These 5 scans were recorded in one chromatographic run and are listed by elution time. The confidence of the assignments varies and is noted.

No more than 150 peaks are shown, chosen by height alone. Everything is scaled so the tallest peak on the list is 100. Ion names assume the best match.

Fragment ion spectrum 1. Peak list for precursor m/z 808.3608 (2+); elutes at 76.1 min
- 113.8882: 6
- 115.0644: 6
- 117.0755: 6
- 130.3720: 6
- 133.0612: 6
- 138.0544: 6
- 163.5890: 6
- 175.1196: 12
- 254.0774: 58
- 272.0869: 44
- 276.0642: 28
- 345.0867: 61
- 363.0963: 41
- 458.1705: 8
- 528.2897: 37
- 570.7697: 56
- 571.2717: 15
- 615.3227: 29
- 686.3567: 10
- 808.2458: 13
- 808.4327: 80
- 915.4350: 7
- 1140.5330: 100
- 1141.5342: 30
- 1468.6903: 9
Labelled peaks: none made
Peptide: no peptide assigned

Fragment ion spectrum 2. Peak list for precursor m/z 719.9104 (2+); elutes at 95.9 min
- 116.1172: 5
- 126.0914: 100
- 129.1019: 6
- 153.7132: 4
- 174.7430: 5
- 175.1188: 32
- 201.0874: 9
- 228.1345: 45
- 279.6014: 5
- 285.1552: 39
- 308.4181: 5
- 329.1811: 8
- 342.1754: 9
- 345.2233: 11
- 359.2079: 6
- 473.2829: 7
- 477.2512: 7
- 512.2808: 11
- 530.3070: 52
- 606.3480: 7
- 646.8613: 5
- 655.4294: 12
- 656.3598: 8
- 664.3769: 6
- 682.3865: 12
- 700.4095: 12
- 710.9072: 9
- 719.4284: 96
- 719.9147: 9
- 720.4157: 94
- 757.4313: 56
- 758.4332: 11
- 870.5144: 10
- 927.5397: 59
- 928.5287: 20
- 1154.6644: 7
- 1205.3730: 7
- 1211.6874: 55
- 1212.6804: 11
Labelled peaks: none made
Peptide: unidentified

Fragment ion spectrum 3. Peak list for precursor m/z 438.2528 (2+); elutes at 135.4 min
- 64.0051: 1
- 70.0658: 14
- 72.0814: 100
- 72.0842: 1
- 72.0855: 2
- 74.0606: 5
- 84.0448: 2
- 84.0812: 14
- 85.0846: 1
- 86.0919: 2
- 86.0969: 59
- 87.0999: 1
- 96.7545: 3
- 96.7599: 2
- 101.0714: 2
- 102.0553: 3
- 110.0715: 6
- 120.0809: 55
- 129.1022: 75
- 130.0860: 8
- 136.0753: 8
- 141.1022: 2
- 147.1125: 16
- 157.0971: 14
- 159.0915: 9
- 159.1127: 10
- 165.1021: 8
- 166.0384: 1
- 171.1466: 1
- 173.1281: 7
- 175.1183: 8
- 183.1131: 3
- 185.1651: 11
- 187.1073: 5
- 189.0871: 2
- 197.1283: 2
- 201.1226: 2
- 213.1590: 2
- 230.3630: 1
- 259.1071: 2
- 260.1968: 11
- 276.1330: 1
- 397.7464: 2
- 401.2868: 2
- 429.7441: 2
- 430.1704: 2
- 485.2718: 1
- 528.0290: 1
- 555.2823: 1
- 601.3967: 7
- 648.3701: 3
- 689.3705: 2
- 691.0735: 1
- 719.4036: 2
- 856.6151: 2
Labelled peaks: none made
Peptide: unknown

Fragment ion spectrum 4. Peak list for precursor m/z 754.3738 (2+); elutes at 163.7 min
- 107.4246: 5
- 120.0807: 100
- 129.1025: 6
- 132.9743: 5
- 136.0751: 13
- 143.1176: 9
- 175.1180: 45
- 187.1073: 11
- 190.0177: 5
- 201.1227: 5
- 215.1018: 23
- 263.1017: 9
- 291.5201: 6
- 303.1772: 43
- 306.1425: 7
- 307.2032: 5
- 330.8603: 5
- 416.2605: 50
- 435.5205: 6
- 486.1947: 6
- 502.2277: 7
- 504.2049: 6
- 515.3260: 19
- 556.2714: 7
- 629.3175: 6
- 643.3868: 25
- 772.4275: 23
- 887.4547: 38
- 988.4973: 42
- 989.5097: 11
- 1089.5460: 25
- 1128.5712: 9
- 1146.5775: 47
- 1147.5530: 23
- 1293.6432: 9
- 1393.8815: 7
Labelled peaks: none made
Peptide: no peptide assigned

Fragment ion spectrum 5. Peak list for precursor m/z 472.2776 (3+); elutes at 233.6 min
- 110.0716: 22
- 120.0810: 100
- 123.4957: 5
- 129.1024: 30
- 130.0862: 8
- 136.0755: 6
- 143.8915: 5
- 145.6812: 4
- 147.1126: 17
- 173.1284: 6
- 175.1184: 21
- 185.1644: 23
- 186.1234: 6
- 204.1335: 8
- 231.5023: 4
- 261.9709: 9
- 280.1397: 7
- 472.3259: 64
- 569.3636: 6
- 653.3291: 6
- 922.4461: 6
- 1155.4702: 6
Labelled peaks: none made
Peptide: unidentified

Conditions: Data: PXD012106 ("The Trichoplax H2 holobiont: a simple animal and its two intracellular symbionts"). Sample species: Trichoplax sp. H2. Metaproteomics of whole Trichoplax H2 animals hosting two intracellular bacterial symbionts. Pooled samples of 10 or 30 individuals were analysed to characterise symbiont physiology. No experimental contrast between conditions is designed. Experimental condition: material: whole animals. Protease for the digest: trypsin. Acquisition: HCD on Q Exactive.